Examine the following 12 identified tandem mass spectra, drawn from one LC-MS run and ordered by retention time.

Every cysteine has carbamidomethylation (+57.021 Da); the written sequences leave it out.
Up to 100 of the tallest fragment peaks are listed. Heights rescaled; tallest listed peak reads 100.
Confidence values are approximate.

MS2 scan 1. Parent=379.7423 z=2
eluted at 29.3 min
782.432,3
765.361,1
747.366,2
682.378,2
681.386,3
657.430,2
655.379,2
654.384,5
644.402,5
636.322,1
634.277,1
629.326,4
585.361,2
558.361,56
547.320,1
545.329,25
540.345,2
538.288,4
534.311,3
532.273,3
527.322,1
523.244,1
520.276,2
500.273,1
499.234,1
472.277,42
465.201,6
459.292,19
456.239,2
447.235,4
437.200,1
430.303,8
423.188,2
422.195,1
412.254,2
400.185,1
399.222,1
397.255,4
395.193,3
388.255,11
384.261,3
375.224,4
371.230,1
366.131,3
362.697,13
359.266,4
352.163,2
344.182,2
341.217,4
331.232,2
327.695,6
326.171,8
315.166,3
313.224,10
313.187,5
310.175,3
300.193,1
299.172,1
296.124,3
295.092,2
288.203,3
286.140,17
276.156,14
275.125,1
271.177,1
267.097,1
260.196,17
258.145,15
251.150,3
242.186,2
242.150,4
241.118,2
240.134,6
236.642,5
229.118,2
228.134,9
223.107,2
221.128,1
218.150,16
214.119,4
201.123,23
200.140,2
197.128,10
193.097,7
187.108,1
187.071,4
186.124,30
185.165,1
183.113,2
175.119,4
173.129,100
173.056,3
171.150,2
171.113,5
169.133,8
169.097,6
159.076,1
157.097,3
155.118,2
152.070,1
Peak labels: a2 = 173.129 | y6 = 558.361 | b2 = 201.123 | y5 = 459.292 | y2 = 218.150 | y4 = 388.255 | y3-H2O = 313.224 | int VAG = 228.134 | int AGIA = 313.187 | int AGI = 242.150 | int VAGI = 341.217 | y2-H2O = 200.140 | y7 = 657.430 | y3 = 331.232 | b2-H2O = 183.113 | b4 = 371.230 | b3 = 300.193
Candidate: TVVAGIAK
Confidence: 0.99
Further peaks fit a co-eluting peptide: NVDAVIK [z=2] - b2 = 214.119 | y2 = 260.196 | y3 = 359.266 | b4 = 400.185 | y4 = 430.303 | y5 = 545.329 | y6 = 644.402

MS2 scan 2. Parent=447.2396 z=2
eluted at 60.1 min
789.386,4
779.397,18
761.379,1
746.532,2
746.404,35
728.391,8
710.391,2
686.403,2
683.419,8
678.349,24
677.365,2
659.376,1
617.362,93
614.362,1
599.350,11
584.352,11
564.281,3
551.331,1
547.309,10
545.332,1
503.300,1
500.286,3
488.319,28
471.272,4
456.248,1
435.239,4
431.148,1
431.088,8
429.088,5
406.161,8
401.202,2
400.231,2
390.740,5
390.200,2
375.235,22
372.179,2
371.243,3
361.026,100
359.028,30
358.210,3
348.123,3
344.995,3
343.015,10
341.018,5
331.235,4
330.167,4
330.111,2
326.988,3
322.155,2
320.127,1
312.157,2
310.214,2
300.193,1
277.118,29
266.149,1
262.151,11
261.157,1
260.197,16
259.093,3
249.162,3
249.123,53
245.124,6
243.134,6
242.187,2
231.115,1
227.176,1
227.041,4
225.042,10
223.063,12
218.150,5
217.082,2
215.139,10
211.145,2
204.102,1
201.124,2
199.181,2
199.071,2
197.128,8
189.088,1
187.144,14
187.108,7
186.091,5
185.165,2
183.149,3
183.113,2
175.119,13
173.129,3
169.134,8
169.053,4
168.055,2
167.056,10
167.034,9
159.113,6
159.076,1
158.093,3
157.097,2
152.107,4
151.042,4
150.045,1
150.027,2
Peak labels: y5 = 617.362 | a2 = 249.123 | y6 = 746.404 | b2 = 277.118 | y4 = 488.319 | y3 = 375.235 | y1 = 175.119 | y2 = 262.151 | y5-H2O = 599.350 | b3 = 406.161 | y6-H2O = 728.391 | y2-NH3 = 245.124 | y3-NH3 = 358.210 | y1-NH3 = 158.093 | int EEI = 372.179
Candidate: FEEIISR
Confidence: 0.99

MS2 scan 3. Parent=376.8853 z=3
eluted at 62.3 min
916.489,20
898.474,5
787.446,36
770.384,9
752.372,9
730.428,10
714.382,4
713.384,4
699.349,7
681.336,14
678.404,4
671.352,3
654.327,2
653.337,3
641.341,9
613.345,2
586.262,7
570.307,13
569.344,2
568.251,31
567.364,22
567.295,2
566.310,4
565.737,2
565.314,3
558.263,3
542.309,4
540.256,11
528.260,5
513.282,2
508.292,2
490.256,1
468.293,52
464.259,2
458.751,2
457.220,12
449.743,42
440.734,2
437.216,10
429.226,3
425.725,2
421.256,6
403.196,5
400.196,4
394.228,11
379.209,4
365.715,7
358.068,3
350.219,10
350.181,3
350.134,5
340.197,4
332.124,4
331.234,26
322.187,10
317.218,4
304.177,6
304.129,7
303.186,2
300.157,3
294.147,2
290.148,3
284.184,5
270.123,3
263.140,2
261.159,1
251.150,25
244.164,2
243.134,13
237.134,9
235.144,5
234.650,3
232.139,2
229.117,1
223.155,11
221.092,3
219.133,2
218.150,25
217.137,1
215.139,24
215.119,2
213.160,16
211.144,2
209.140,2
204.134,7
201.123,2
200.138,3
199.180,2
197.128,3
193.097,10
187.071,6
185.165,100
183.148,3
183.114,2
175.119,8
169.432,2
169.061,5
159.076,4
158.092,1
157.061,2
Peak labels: a2 = 185.165 | y4 = 468.293 | y8-H2O^2+ = 449.743 | y7 = 787.446 | y3 = 331.234 | int HL = 251.150 | y2 = 218.150 | int IE-CO = 215.139 | y5 = 567.364 | y8 = 916.489 | b2 = 213.160 | int IE = 243.134 | int GYVH = 457.220 | y7^2+ = 394.228 | int HL-CO = 223.155 | int GY-CO = 193.097 | int VHL = 350.219 | y6 = 730.428 | int HLA = 322.187 | int VH = 237.134 | y6^2+ = 365.715 | int EG = 187.071 | int VHLA = 421.256 | int EG-H2O = 169.061 | y5^2+ = 284.184 | int EGY = 350.134 | int YV-CO = 235.144 | y8-H2O = 898.474 | int EGY-H2O = 332.124 | int EG-CO = 159.076 | int YVH = 400.196 | int GY = 221.092 | y4^2+ = 234.650 | y2-H2O = 200.138 | int IEG = 300.157 | y8^2+ = 458.751 | int VH-CO = 209.140 | int YVHL = 513.282 | y2-NH3 = 201.123 | int YV = 263.140
Candidate: VIEGYVHLAK
Confidence: 0.99

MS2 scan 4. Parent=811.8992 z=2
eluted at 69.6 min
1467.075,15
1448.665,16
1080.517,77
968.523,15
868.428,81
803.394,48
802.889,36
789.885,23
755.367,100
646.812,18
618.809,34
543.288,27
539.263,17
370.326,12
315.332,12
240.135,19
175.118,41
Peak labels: b7 = 755.367 | y7 = 868.428 | y9 = 1080.517 | prec-NH3^2+ = 803.394 | y1 = 175.118 | prec-H2O^2+ = 802.889 | y10^2+ = 618.809 | b5 = 543.288 | b3-H2O = 240.135 | b13 = 1448.665
Candidate: VSAERPDWTYTAAR
Confidence: 0.90

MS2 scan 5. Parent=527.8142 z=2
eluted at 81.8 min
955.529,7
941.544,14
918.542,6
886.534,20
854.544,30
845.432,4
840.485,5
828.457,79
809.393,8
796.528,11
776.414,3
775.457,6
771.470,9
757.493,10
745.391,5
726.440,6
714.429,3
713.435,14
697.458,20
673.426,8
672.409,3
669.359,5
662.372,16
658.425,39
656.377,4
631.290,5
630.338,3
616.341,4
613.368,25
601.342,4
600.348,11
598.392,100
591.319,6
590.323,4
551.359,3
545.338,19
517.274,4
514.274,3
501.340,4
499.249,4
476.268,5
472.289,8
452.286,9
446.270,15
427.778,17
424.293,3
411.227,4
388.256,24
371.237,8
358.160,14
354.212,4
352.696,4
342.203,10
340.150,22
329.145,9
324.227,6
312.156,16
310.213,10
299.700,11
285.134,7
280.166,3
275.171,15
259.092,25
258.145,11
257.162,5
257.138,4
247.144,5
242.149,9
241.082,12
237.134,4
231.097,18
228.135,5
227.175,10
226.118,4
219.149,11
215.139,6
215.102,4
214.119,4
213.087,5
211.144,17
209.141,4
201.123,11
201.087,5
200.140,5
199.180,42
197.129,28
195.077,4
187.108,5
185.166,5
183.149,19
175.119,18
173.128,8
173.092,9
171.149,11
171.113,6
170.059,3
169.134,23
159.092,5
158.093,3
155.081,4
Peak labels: y7 = 828.457 | a2 = 199.180 | y1 = 175.119 | y6 = 713.435 | y8 = 941.544 | y5 = 600.348 | b2 = 227.175 | b3 = 342.203 | y4 = 472.289 | y3 = 371.237 | y2-NH3 = 257.162 | y4-NH3^2+ = 228.135 | y3-NH3 = 354.212 | y1-NH3 = 158.093
Candidate: IIDLQTPVR
Confidence: 0.95
Further peaks fit a co-eluting peptide: EEVVPILQK [z=2] - b2 = 259.092 | y2 = 275.171 | b3 = 358.160 | y3 = 388.256 | y4 = 501.340 | y5 = 598.392 | y6 = 697.458 | y7 = 796.528

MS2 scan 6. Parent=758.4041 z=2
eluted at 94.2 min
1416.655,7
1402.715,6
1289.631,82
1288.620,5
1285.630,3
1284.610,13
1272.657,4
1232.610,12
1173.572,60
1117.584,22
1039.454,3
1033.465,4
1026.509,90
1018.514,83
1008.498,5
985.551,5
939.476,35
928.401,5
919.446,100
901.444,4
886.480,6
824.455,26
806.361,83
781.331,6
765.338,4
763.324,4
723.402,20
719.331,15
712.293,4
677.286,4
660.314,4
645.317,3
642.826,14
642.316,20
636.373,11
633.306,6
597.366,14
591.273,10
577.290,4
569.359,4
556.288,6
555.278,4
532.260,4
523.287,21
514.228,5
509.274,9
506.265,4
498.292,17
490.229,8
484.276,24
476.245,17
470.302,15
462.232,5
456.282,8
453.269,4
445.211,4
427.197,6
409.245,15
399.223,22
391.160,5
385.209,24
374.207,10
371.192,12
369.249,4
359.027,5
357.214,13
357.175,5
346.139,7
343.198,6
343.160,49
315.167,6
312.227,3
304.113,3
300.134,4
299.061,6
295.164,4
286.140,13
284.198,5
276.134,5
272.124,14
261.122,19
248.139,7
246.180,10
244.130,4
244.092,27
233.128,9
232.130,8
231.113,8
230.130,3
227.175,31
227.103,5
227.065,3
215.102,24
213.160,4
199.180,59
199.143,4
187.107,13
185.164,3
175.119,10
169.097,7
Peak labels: y8 = 919.446 | y7 = 806.361 | y9 = 1018.514 | y12 = 1289.631 | a2 = 199.180 | b2 = 227.175 | int QD = 244.092 | int LGDV = 385.209 | y10 = 1117.584 | b4 = 399.223 | b5 = 498.292 | y4 = 476.245 | y6 = 719.331 | b6 = 597.366 | int GDV = 272.124 | int LGD = 286.140 | int GDVV = 371.192 | y11 = 1232.610 | y1 = 175.119 | y5 = 591.273 | y13 = 1402.715 | b3 = 284.198 | y8-H2O = 901.444 | int VI = 213.160 | int VV = 199.143 | int VVI = 312.227 | int VI-CO = 185.164 | y12^2+ = 645.317
Candidate: ILGDVVISQDTAER
Confidence: 0.99
Further peaks fit a co-eluting peptide: VDQFSDTSLNYVK [z=2] - b2 = 215.102 | y2 = 246.180 | b3 = 343.160 | y3 = 409.245 | b4 = 490.229 | y4 = 523.287 | y5 = 636.373 | y6 = 723.402 | y7 = 824.455 | y8 = 939.476 | y9 = 1026.509 | y10 = 1173.572 | y12 = 1416.655

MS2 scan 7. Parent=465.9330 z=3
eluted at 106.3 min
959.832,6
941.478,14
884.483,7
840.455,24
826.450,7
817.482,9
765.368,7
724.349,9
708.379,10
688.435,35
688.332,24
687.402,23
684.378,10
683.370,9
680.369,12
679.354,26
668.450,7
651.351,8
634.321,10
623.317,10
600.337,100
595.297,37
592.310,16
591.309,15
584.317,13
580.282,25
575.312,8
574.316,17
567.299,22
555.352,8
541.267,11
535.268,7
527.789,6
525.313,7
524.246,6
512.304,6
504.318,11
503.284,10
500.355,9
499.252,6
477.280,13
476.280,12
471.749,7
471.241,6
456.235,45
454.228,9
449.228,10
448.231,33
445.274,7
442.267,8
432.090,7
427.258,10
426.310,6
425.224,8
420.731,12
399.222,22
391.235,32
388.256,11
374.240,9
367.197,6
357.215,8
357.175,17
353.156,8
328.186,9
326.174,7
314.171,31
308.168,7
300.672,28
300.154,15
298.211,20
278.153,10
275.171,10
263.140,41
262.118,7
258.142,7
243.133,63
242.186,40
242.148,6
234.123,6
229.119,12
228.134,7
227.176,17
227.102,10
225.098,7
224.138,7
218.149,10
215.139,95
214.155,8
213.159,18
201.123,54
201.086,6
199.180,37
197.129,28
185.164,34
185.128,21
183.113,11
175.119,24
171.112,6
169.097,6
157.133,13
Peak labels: y5 = 600.337 | a2 = 185.164 | y5^2+ = 300.672 | b4 = 399.222 | b2 = 213.159 | y11^2+ = 592.310 | y2 = 275.171 | y4 = 503.284 | b3 = 328.186 | y3 = 374.240 | b7 = 683.370 | y6^2+ = 357.215 | y8 = 884.483 | y2-NH3 = 258.142 | b5 = 512.304
Candidate: VIDALGNLPEVQK
Confidence: 0.99
Further peaks fit a co-eluting peptide: SHQLNVIDISDLHGIAK [z=4] - y2 = 218.149 | b2 = 225.098 | b3 = 353.156 | y4 = 388.256 | y5 = 525.313 | b5 = 580.282 | b6 = 679.354 | y8 = 840.455

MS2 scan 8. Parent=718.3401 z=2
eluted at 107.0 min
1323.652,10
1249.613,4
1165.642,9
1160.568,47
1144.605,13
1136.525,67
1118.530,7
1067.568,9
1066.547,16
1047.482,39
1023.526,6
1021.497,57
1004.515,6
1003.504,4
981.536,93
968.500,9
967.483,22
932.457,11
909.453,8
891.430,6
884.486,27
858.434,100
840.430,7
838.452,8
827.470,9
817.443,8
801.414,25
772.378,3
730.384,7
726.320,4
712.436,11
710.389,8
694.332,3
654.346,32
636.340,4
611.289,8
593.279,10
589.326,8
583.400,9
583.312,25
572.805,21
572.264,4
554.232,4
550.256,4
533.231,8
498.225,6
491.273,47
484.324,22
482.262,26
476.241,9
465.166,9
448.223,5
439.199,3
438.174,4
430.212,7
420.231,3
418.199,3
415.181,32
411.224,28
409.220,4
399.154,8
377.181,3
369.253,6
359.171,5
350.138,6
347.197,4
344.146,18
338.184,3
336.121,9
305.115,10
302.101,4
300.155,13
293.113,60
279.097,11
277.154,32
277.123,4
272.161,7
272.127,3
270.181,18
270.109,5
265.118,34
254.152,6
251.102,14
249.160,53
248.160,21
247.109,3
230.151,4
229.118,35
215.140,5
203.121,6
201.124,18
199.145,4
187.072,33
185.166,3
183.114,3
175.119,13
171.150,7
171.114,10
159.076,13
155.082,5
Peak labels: y8 = 858.434 | y10 = 1136.525 | y9 = 1021.497 | b2 = 187.072 | y6 = 654.346 | b4 = 415.181 | y3 = 411.224 | y4 = 482.262 | y7 = 801.414 | y5 = 583.312 | y2 = 248.160 | int DID = 344.146 | a2 = 159.076 | b3 = 300.155 | int DYG = 336.121 | y8-H2O = 840.430 | a3 = 272.161 | y11 = 1249.613 | y6-H2O = 636.340 | y2-H2O = 230.151 | int GFAT = 377.181 | int YGFA = 439.199
Candidate: ADIDYGFATAYTK
Confidence: 0.99

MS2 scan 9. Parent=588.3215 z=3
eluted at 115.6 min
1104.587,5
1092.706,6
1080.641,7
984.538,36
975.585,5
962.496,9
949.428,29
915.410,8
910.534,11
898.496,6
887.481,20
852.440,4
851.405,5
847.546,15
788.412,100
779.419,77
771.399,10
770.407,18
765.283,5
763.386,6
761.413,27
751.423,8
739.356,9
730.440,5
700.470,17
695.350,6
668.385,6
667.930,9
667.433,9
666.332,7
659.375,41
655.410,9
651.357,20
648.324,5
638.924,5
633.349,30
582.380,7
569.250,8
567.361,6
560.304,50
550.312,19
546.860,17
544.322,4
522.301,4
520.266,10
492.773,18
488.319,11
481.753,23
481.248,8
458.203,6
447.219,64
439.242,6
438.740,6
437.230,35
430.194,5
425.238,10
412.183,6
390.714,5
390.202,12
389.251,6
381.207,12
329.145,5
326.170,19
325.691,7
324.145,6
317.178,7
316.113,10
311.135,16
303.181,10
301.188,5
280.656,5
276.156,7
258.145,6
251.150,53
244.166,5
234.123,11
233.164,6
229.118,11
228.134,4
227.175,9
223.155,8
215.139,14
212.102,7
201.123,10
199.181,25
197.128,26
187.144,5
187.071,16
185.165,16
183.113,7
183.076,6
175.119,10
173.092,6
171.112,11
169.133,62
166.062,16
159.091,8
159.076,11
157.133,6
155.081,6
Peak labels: y7 = 788.412 | b6 = 779.419 | y4 = 447.219 | int PV-CO = 169.133 | b2 = 251.150 | y5 = 560.304 | y6 = 659.375 | y9 = 984.538 | b3 = 437.230 | b5-H2O = 633.349 | b6-H2O = 761.413 | int PV = 197.128 | b5 = 651.357 | y8 = 887.481 | int PVE = 326.170 | b4 = 550.312 | y7-H2O = 770.407 | y9^2+ = 492.773 | int LT = 215.139 | b6-H2O^2+ = 381.207 | y3 = 390.202 | int IG = 171.112 | int VE = 229.118 | int PVEV = 425.238 | int VE-CO = 201.123 | y7-NH3 = 771.399 | a6 = 751.423 | immonium W = 159.091 | a2 = 223.155 | b5-H2O^2+ = 317.178 | y2 = 276.156 | int HW = 324.145 | y2-H2O = 258.145 | b7^2+ iso1 = 439.242 | b7^2+ = 438.740 | y5^2+ = 280.656 | b9 = 1104.587 | y4-NH3 = 430.194 | int LT-CO = 187.144
Candidate: IHWLTQPVEVIGNEK
Confidence: 0.99

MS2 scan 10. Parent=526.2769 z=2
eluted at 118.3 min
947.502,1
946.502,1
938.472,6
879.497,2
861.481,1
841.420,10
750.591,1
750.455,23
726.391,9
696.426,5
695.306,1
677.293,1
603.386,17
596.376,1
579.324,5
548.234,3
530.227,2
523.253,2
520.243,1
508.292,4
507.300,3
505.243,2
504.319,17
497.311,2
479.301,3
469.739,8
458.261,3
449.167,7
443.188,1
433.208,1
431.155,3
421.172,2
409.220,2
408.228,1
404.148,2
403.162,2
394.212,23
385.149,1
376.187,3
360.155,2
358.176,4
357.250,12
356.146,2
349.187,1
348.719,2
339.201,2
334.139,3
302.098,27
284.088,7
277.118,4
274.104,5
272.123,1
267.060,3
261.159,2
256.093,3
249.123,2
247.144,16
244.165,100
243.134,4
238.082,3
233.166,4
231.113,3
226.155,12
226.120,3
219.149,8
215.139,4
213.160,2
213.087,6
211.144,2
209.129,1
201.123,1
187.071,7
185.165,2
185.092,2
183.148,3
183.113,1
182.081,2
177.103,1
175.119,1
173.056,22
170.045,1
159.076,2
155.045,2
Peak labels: y2 = 244.165 | b3 = 302.098 | int FVF = 394.212 | y6 = 750.455 | b2 = 173.056 | y5 = 603.386 | y4 = 504.319 | int FV = 247.144 | y2-H2O = 226.155 | y3 = 357.250 | int FV-CO = 219.149 | b4 = 449.167 | b3-H2O = 284.088 | int GE = 187.071 | a3 = 274.104 | int FI-CO = 233.166 | int EFV-H2O = 358.176 | int EF = 277.118 | int GEF = 334.139 | int FVFI = 507.300 | b5 = 548.234 | int IP-CO = 183.148 | b4-H2O = 431.155 | int EFV = 376.187 | int EF-CO = 249.123 | y7 = 879.497 | b5-H2O = 530.227 | int GE-CO = 159.076 | int FI = 261.159 | b2-H2O = 155.045 | int IP = 211.144 | a4 = 421.172 | int EFVF = 523.253 | a5 = 520.243 | b6 = 695.306 | int GEFV = 433.208 | b6-H2O = 677.293 | y7-H2O = 861.481
Candidate: DGEFVFIPK
Confidence: 0.99

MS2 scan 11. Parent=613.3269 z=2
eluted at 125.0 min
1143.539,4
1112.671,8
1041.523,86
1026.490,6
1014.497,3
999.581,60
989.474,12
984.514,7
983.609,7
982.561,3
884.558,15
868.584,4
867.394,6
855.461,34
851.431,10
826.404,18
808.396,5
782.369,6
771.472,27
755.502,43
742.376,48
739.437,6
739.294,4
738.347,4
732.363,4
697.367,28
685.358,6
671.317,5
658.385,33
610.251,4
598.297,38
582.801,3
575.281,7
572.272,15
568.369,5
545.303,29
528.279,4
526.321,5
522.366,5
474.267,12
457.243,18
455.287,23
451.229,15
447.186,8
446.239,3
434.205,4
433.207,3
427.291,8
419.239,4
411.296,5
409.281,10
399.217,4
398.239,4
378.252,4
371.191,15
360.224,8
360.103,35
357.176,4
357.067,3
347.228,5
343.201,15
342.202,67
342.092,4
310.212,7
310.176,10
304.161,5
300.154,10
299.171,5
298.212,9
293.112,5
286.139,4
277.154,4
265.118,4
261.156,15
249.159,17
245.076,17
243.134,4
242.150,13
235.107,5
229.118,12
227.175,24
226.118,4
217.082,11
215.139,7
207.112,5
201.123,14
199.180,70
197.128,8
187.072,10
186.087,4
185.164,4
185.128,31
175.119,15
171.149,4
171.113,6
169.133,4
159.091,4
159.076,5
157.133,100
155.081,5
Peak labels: a2 = 157.133 | y9 = 1041.523 | y6 = 742.376 | y7 = 855.461 | b2 = 185.128 | y3 = 457.243 | y4 = 572.272 | b4 = 371.191 | b3 = 242.150 | y2 = 310.176 | int IGE = 300.154 | y5 = 685.358 | int GLD = 286.139 | int GEIG = 357.176 | int GLDF = 433.207
Candidate: AIGEIGLDFYK
Confidence: 0.99
Further peaks fit a co-eluting peptide: YIKPGYEYEVFFER [z=3] - y1 = 175.119 | b2 = 277.154 | y2 = 304.161 | y3 = 451.229 | y4 = 598.297 | y5 = 697.367 | y6 = 826.404 | b7 = 851.431 | y7 = 989.474 | b8 = 1014.497 | b9 = 1143.539

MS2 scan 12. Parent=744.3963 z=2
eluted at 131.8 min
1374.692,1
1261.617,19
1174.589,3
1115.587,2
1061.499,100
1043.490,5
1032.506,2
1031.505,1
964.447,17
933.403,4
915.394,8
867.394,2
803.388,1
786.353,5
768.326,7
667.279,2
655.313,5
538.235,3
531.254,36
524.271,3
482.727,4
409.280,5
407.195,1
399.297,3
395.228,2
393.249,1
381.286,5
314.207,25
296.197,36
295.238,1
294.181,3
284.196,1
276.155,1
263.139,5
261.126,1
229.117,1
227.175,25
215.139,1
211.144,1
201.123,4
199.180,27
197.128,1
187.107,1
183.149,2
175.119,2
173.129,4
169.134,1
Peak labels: y9 = 1061.499 | y9^2+ = 531.254 | b3-H2O = 296.197 | a2 = 199.180 | b2 = 227.175 | b3 = 314.207 | y11 = 1261.617 | y8 = 964.447 | y6 = 768.326 | b4-H2O = 409.280 | y9-H2O = 1043.490 | int PPVTEM = 655.313 | int LS = 201.123 | y8^2+ = 482.727 | int LS-CO = 173.129 | int PPVTE = 524.271 | y10 = 1174.589 | y4 = 538.235 | int PPV = 294.181 | y7 = 867.394 | int LP-CO = 183.149 | int SLPP = 395.228 | y5 = 667.279 | y12 = 1374.692 | int LP = 211.144 | y3 = 407.195 | y2 = 276.155 | int PV = 197.128 | int PV-CO = 169.134
Candidate: ILSLPPVTEMMEK
Confidence: 0.99

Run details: Sampled organism(s): Aquifex aeolicus. The sample: strain: VF5; material: cells; medium: SME mineral medium with thiosulfate under H2/CO2; time: late exponential phase; extract: total protein extract (5% SDS), S-Trap digestion. Enzyme used for proteolysis: trypsin. Instrument: Q Exactive (fragmentation by HCD).